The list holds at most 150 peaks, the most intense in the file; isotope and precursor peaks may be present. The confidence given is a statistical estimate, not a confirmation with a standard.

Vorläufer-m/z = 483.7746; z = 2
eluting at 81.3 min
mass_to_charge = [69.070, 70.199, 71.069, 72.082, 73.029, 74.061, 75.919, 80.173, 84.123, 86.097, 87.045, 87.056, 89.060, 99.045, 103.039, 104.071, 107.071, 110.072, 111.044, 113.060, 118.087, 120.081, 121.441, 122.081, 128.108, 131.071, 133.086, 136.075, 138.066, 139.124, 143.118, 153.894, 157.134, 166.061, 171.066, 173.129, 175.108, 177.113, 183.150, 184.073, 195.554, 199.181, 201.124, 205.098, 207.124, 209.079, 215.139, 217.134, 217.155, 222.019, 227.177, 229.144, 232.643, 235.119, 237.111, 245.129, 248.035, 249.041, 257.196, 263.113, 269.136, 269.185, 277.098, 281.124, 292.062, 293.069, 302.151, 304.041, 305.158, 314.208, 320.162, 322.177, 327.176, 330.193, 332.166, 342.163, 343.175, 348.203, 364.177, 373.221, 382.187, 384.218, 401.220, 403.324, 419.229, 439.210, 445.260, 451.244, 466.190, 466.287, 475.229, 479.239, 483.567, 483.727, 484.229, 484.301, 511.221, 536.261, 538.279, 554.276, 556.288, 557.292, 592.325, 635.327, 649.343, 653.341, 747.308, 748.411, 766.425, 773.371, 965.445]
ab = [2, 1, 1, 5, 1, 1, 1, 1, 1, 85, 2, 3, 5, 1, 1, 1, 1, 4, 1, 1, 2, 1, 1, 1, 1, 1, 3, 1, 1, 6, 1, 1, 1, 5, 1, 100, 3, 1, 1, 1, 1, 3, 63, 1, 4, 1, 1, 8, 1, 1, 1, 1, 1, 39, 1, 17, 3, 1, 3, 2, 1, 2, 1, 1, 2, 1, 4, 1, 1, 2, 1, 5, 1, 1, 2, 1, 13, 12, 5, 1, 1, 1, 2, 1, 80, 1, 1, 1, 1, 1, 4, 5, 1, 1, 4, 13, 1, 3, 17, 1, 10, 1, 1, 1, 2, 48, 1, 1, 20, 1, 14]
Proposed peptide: SLIPHPFGV
Confidence: very strong, 99%
Modifications: none
Elemental formula: C47H71N11O11
Calculated monoisotopic mass: 965.5335 Da
Precursor mass error: +1.2 ppm
Matched intensity: 79%
From protein: Low-density lipoprotein receptor-related protein 2 (LRP2, P98164)
Organism: Homo sapiens
Residues whose order the peaks leave open: S1-L2
Fragment matches:
ion	m/z
immonium V	72.082
immonium L/I	86.097
immonium H	110.072
y(1)	118.087
immonium F	120.081
a(2)	173.129
y(2)	175.108
internal LI-CO	199.181
b(2)	201.124
internal FG	205.098
internal PH-CO	207.124
internal PF-CO	217.134
internal LI	227.177
internal PH	235.119
internal PF	245.129
internal PFG	302.151
b(3)	314.208
y(3)	322.177
y(6)^2+	327.176
internal IPH	348.203
internal HPF	382.187
y(4)-H2O	401.220
y(4)	419.229
internal HPFG	439.210
internal PHPF	479.239
internal PHPFG	536.261
y(5)	556.288
y(5) iso1	557.292
y(6)	653.341
y(7)	766.425

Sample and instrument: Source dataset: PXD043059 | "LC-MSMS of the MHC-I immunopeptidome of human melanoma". Sample: Homo sapiens. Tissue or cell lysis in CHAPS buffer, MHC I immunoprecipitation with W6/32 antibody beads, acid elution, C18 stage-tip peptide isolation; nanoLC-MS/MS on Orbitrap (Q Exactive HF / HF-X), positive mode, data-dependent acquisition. Sample details: extract: MHC class I immunoprecipitated peptides. No protease step here; the peptides were measured undigested.